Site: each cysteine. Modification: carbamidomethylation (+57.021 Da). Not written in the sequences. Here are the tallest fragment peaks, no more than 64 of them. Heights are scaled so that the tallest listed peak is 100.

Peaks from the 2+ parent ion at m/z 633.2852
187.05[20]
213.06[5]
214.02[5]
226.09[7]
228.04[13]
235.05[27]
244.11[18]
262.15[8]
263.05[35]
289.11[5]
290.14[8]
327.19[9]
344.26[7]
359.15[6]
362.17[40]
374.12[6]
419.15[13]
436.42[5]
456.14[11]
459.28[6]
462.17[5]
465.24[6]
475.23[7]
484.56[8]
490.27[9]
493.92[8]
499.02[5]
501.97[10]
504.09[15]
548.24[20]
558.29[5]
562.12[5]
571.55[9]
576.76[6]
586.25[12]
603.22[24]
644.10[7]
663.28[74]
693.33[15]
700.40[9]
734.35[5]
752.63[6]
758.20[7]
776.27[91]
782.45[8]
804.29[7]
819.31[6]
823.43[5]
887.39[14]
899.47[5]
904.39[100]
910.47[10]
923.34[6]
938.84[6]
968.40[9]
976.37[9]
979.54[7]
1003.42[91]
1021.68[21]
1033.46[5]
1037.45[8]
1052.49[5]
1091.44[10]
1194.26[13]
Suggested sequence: MMVQLDEEDR
Confidence: firm
Competing matches: none
Formula: C50H84N14O20S2
Calculated monoisotopic mass: 1264.5428 Da
Mass error: +10.3 ppm
Intensity explained: 62%
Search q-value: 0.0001
Measured neutral mass: 1264.556 Da
Residues whose order the peaks leave open: none
Ion assignments:
187.05[20] "?"
213.06[5] "?"
214.02[5] "?"
226.09[7] "?"
228.04[13] "?"
235.05[27] "a2"
244.11[18] "?"
262.15[8] "?"
263.05[35] "b2"
289.11[5] "?"
290.14[8] "y2"
327.19[9] "?"
344.26[7] "b3-H2O"
359.15[6] "?"
362.17[40] "b3"
374.12[6] "?"
419.15[13] "y3"
436.42[5] "?"
456.14[11] "?"
459.28[6] "?"
462.17[5] "a4"
465.24[6] "?"
475.23[7] "?"
484.56[8] "?"
490.27[9] "b4"
493.92[8] "?"
499.02[5] "?"
501.97[10] "?"
504.09[15] "?"
548.24[20] "y4"
558.29[5] "?"
562.12[5] "?"
571.55[9] "?"
576.76[6] "?"
586.25[12] "b5-NH3"
603.22[24] "b5"
644.10[7] "?"
663.28[74] "y5"
693.33[15] "?"
700.40[9] "b6-H2O"
734.35[5] "?"
752.63[6] "?"
758.20[7] "?"
776.27[91] "y6"
782.45[8] "?"
804.29[7] "?"
819.31[6] "?"
823.43[5] "?"
887.39[14] "y7-NH3"
899.47[5] "?"
904.39[100] "y7"
910.47[10] "?"
923.34[6] "?"
938.84[6] "?"
968.40[9] "?"
976.37[9] "b8"
979.54[7] "?"
1003.42[91] "y8"
1021.68[21] "?"
1033.46[5] "?"
1037.45[8] "?"
1052.49[5] "?"
1091.44[10] "b9"
1194.26[13] "?"

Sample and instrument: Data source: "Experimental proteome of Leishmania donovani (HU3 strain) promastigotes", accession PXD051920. Sample origin: Leishmania donovani. Deep proteome profiling of Leishmania donovani HU3 promastigotes used for proteogenomic re-annotation of the genome, including new protein-coding genes, N-terminal extensions and post-translational modifications. A single cultured sample was digested by different procedures (S-Trap or in-gel, trypsin or chymotrypsin) and analysed by LC-MS/MS; there are no experimental groups. Sample details: strain: HU3; material: promastigote cells; time: mid-logarithmic growth phase; medium: RPMI with 10% fetal bovine serum and hemin. Digestion was done with trypsin. Note that the instrument was LTQ Orbitrap Velos. Fragments were measured at unit resolution, so match them within 0.5 m/z.